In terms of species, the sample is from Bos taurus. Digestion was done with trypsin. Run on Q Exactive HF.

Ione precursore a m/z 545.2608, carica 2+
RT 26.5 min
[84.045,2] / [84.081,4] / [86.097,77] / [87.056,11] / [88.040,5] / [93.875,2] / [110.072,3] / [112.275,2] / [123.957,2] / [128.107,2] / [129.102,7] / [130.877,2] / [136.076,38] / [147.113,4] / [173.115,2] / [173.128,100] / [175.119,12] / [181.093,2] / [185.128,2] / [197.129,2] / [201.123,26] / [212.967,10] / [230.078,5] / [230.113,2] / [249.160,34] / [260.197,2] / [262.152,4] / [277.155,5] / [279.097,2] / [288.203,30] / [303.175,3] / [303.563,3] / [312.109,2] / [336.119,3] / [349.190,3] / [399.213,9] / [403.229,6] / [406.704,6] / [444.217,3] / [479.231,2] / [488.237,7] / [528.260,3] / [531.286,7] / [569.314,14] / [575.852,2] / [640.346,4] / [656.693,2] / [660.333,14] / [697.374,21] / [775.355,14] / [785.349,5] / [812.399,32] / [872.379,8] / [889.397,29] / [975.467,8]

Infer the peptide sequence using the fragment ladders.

The precursor, m/z 545.2608 with charge state 2+, has neutral mass 1088.507 Da.

y ladder as read from the C-terminus, with water plus a proton (19.018) as the base:
y1 175.119: +156.101 = R
y2 288.203: +113.084 = L/I
y3 403.229: +115.026 = D
y4 531.286: +128.057 = Q
y5 660.333: +129.047 = E
y6 775.355: +115.022 = D
y7 889.397: +114.042 = N
How far from the last y ion to MH+? 200.12 = a gap that fits L/I + S, or T + V (order open)

Together the steps give [200.12]NDEQDLR, with each open stretch written as its mass. Read L as L or I.

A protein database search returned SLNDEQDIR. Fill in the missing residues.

200.12 = SL (calculated 200.116)
Total: 1088.510 Da calculated, 1088.507 Da from the precursor.

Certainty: 99%
Peak labels: 84.045 = immonium E-H2O, 86.097 = immonium L/I, 87.056 = immonium N, 88.040 = immonium D, 173.128 = a2, 175.119 = y1, 201.123 = b2, 230.078 = internal ND, 288.203 = y2, 403.229 = y3, 531.286 = y4, 660.333 = y5, 775.355 = y6, 872.379 = y7-NH3, 889.397 = y7